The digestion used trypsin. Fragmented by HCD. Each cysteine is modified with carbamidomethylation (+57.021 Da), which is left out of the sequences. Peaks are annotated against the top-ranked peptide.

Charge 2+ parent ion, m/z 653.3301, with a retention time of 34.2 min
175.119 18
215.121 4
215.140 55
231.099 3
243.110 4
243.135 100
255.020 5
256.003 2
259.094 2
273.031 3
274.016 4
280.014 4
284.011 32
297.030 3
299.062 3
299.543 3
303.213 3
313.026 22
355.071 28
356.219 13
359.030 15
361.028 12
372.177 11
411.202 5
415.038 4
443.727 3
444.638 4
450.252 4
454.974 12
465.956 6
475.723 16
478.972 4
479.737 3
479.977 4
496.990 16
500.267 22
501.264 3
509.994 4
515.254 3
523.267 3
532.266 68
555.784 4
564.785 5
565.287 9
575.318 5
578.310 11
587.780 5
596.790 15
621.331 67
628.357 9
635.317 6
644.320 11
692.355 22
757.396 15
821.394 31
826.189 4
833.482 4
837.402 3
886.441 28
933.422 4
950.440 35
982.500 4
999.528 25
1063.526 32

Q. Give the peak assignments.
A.
* 175.119 = y1 +R
* 303.213 = y2 +K
* 450.252 = y3 +M[Oxidation]
* 578.310 = y4 +Q
* 692.355 = y5 +N
* 821.394 = y6 +E
* 411.202 = y6++
* 950.440 = y7 +E
* 475.723 = y7++
* 1063.526 = y8 +L
* 532.266 = y8++
* 596.790 = y9++ +E
* 243.135 = b2 +LE
* 356.219 = b3 +L
* 628.357 = y5-CH4SO
* 757.396 = y6-CH4SO
* 886.441 = y7-CH4SO
* 933.422 = y7-NH3
* 443.727 = y7-CH4SO++
* 999.528 = y8-CH4SO
* 500.267 = y8-CH4SO++
* 564.785 = y9-CH4SO++
* 587.780 = y9-H2O++
* 215.140 = a2
* 621.331 = precursor-CH4SO++
* 644.320 = precursor-H2O++
* 231.099 = EE-CO internal
* 243.110 = NQ internal
* 259.094 = EE internal
* 372.177 = ELE internal

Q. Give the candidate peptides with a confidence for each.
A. LELEENQM[Oxidation]KR [99%]

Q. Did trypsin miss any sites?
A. Yes, 1; the enzyme did not cut after K9.

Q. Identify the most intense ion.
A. m/z: 243.135 | Ion: b2 | Description: the first 2 residues (LE), charge 1+